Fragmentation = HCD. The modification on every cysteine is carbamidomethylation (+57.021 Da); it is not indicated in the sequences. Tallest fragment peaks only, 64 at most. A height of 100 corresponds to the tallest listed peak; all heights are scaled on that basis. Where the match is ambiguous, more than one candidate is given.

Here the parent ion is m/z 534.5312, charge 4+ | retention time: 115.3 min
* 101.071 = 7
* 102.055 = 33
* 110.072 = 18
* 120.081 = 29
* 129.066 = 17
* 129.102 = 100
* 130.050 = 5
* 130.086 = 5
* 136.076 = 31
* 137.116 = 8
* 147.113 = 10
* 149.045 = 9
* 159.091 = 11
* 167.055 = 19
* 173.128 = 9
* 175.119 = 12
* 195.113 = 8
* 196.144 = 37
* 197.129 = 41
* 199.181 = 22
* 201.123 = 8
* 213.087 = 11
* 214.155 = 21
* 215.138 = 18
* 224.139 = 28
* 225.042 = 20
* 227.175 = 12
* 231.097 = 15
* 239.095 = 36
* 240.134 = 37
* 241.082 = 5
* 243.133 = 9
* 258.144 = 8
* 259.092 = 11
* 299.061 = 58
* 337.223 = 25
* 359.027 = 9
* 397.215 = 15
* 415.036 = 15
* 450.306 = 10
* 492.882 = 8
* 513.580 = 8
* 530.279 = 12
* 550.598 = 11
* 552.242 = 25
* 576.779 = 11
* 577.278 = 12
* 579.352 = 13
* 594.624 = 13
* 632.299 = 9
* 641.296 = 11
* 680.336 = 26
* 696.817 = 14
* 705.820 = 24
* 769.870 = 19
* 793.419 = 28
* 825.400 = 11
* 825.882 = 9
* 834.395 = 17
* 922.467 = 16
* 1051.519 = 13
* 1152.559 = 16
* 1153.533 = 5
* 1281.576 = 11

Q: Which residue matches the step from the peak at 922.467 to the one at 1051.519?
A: The gap amounts to 129.052; the matching residue is glutamate (E) at residue mass 129.043.

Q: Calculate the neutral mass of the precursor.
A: In daltons, 2134.096, from (m/z − 1.00728) × 4.

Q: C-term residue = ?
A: Aspartate, D.

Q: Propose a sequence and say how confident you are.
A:
1) QIILEKEETEELKRFDD - 99%

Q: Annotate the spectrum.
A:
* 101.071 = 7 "a1"
* 102.055 = 33 "immonium E"
* 110.072 = 18 "unknown"
* 120.081 = 29 "immonium F"
* 129.066 = 17 "unknown"
* 129.102 = 100 "unknown"
* 130.050 = 5 "unknown"
* 130.086 = 5 "unknown"
* 136.076 = 31 "unknown"
* 137.116 = 8 "unknown"
* 147.113 = 10 "unknown"
* 149.045 = 9 "unknown"
* 159.091 = 11 "unknown"
* 167.055 = 19 "unknown"
* 173.128 = 9 "unknown"
* 175.119 = 12 "unknown"
* 195.113 = 8 "unknown"
* 196.144 = 37 "unknown"
* 197.129 = 41 "unknown"
* 199.181 = 22 "unknown"
* 201.123 = 8 "unknown"
* 213.087 = 11 "unknown"
* 214.155 = 21 "a2"
* 215.138 = 18 "unknown"
* 224.139 = 28 "b2-H2O"
* 225.042 = 20 "unknown"
* 227.175 = 12 "unknown"
* 231.097 = 15 "unknown"
* 239.095 = 36 "unknown"
* 240.134 = 37 "unknown"
* 241.082 = 5 "unknown"
* 243.133 = 9 "unknown"
* 258.144 = 8 "unknown"
* 259.092 = 11 "unknown"
* 299.061 = 58 "unknown"
* 337.223 = 25 "b3-H2O"
* 359.027 = 9 "unknown"
* 397.215 = 15 "y6++"
* 415.036 = 15 "unknown"
* 450.306 = 10 "b4-H2O"
* 492.882 = 8 "unknown"
* 513.580 = 8 "y12+++"
* 530.279 = 12 "precursor-NH3++++"
* 550.598 = 11 "unknown"
* 552.242 = 25 "y4"
* 576.779 = 11 "y9++"
* 577.278 = 12 "y9++ M+1"
* 579.352 = 13 "b5-H2O"
* 594.624 = 13 "unknown"
* 632.299 = 9 "y10-H2O++"
* 641.296 = 11 "y10++"
* 680.336 = 26 "y5"
* 696.817 = 14 "y11-H2O++"
* 705.820 = 24 "y11++"
* 769.870 = 19 "y12++"
* 793.419 = 28 "y6"
* 825.400 = 11 "y13-H2O++"
* 825.882 = 9 "y13-NH3++"
* 834.395 = 17 "y13++"
* 922.467 = 16 "y7"
* 1051.519 = 13 "y8"
* 1152.559 = 16 "y9"
* 1153.533 = 5 "unknown"
* 1281.576 = 11 "y10"

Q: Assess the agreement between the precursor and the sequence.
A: The calculated m/z equals 534.5271; accordingly, the error equals +7.6 ppm.

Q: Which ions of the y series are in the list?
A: y4, y5, y6, y7, y8, y9, y10, y11, y12 and y13.

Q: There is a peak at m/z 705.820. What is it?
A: m/z 705.820 represents y11++, namely the last 11 residues (EETEELKRFDD), charge 2+.